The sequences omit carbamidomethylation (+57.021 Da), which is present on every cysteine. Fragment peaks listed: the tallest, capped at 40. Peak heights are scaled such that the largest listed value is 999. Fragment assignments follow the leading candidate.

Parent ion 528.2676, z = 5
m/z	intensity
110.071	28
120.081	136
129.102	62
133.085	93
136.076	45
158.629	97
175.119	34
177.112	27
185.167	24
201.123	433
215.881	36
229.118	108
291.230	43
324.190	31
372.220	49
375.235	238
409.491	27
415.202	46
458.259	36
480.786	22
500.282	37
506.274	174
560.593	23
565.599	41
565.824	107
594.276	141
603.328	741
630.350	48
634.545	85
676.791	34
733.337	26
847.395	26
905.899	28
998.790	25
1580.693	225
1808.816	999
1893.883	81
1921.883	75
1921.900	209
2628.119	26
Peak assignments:
175.119: y1
375.235: y3
506.274: y4
603.328: y5
229.118: b2
560.593: b15+++
1808.816: b16
1921.900: b17
201.123: a2
110.071: imm(H)
120.081: imm(F)
Hits: {"DLDIFDRVGHSTAHDEIIPMSIR": "very likely, 90%"}
Calculated monoisotopic mass: 2636.3017 Da
Share of listed intensity explained: 66%
Bonds covered: 8 of 22
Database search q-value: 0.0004
Protein match: Malectin (MLEC, Q14165)
Protein positions: 152-174
Species: Homo sapiens
Measured neutral mass: 2636.302 Da
Residues whose order the peaks leave open: D1-L2, D3-D15, S21-I22

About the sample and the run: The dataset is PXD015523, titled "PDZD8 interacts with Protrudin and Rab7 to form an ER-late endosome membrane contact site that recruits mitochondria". Sampled organism(s): Homo sapiens. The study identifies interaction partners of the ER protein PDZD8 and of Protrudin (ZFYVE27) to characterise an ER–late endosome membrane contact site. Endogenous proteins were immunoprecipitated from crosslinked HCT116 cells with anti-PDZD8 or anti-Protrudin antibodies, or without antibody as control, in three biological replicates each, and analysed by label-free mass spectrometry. Conditions of this sample: strain: HCT116; material: cells; treatment: DSP crosslinking; extract: immunoprecipitation, on-bead tryptic digest. The protease used was trypsin. Data acquired on Q Exactive Plus. These are deconvoluted peaks, so an ion of higher charge, the precursor included, can appear at its 1+ m/z.